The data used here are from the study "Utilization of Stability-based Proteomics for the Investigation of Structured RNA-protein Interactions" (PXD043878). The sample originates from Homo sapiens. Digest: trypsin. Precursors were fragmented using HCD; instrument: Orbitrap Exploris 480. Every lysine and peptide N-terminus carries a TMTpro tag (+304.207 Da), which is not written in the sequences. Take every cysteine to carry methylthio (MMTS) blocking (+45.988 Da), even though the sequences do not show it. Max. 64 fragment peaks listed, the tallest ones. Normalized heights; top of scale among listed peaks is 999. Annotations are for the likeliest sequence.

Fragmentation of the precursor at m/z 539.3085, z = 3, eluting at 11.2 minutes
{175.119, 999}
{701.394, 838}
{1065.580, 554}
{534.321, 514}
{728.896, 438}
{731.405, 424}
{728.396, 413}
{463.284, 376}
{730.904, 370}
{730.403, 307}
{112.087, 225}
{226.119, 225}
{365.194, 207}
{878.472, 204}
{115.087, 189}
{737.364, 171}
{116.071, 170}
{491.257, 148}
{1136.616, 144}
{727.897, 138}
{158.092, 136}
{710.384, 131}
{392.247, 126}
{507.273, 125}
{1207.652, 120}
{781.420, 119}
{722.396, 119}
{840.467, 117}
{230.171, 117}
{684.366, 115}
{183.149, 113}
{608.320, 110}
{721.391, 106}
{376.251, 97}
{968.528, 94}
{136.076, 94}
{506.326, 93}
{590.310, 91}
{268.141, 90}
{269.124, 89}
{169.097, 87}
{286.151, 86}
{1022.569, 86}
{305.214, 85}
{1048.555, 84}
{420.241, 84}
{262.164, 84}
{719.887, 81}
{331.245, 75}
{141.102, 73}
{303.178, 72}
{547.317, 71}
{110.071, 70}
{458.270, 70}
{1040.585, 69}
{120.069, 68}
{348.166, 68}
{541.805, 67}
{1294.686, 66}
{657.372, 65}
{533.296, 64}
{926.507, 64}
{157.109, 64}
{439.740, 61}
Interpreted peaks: {"R-NH3 immonium": 112.087, "internal AP-CO": 141.102, "y1-H2O": 157.109, "y1-NH3": 158.092, "internal AP": 169.097, "y1": 175.119, "internal PQ": 226.119, "y2-NH3": 286.151, "y2": 303.178, "cleaved tag": 305.214, "b1": 392.247, "b6++": 458.270, "b2": 463.284, "y4": 491.257, "a3": 506.326, "y9-NH3++": 533.296, "b3": 534.321, "y9++": 541.805, "b10++": 657.372, "y6-NH3": 684.366, "y6": 701.394, "y7-NH3": 840.467, "y8-NH3": 968.528, "y9-NH3": 1065.580, "y10-NH3": 1136.616, "y11-NH3": 1207.652}
Match: SAAPQRPISTQR
ID confidence: almost certain
Mods: only the fixed ones | Elemental formula: C62[13C]7H119N21[15N]2O21 | Calculated mass: 1614.9126 Da | Error: -5.5 ppm | Source protein: Microtubule-associated protein RP/EB family member 1 (MAPRE1, Q15691) | Protein's organism: Homo sapiens